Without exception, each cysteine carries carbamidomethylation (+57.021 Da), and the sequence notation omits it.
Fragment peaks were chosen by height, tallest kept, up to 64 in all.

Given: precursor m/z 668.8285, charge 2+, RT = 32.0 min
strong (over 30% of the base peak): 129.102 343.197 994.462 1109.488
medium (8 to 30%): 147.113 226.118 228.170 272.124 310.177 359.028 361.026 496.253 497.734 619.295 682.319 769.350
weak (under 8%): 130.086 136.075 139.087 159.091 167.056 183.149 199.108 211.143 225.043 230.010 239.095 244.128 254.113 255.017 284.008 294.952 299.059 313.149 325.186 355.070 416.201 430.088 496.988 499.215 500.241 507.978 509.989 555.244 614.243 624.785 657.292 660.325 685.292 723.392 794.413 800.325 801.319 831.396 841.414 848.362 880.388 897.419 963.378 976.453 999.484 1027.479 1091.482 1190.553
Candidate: VKDPQSGEWYK (firm)
Mods: none
Formula: C61H89N15O19
Monoisotopic mass: 1335.6459 Da
Mass error: -2.6 ppm
Matched intensity: 76%
Bonds covered: 8 of 10
Protein match: Ubiquitin carboxyl-terminal hydrolase 48 (USP48, Q86UV5)
Organism: Homo sapiens
Measured neutral mass: 1335.642 Da
Stretches of unproven order: P4-Q5, G7-E8
Marked peaks: 129.102: y1-H2O+; 130.086: y1-NH3+; 136.075: Imm-Y; 147.113: y1+; 159.091: Imm-W; 211.143: b2-NH3+; 226.118: int PQ; 228.170: b2+; 244.128: int KD; 310.177: y2+; 313.149: int PQS; 325.186: b3-H2O+; 343.197: b3+; 496.253: y3+; 497.734: y8++; 499.215: int PQSGE; 555.244: y9++; 619.295: y10++; 682.319: y5+; 685.292: int PQSGEW; 769.350: y6+; 880.388: y7-NH3+; 976.453: y8-H2O+; 994.462: y8+; 999.484: a9+; 1027.479: b9+; 1091.482: y9-H2O+; 1109.488: y9+; 1190.553: b10+

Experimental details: Taxon: Homo sapiens. Ions fragmented via HCD.